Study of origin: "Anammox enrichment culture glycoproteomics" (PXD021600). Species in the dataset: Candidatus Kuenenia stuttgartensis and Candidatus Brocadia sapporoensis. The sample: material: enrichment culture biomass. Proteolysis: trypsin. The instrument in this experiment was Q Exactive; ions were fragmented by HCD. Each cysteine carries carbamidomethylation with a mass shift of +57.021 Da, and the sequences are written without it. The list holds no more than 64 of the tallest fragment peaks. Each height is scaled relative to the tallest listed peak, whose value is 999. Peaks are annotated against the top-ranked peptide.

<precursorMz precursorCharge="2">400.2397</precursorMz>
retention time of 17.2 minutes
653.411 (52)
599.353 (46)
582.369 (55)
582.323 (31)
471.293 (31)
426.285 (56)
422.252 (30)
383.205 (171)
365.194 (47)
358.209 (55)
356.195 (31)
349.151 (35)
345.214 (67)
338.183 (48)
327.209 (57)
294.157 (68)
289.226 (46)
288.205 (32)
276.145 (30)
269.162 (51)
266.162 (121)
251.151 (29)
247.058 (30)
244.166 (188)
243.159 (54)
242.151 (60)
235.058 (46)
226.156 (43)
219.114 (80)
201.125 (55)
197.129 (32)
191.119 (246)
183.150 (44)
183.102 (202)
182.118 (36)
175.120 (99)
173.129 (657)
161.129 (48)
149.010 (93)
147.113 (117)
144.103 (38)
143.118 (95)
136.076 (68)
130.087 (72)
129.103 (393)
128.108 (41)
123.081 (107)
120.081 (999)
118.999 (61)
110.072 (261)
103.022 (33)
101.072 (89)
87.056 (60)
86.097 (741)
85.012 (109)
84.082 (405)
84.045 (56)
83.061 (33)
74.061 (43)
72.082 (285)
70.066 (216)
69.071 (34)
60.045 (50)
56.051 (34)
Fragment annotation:
m/z 60.05: a1
m/z 70.07: immonium P
m/z 84.05: immonium Q-17
m/z 84.08: immonium K-17
m/z 86.10: immonium L/I
m/z 87.06: immonium N
m/z 101.07: immonium Q
m/z 129.10: y1-18
m/z 130.09: y1-17
m/z 147.11: y1
m/z 173.13: a2
m/z 201.13: b2
m/z 226.16: y2-18
m/z 244.17: y2
m/z 356.20: int(QLN)
m/z 358.21: y3
m/z 471.29: y4
m/z 582.32: y5-17
m/z 599.35: y5
Top hit: SIQLNPK [confident]
Precursor neutral mass: 798.465 Da
Residues the ladder does not order: S1-I2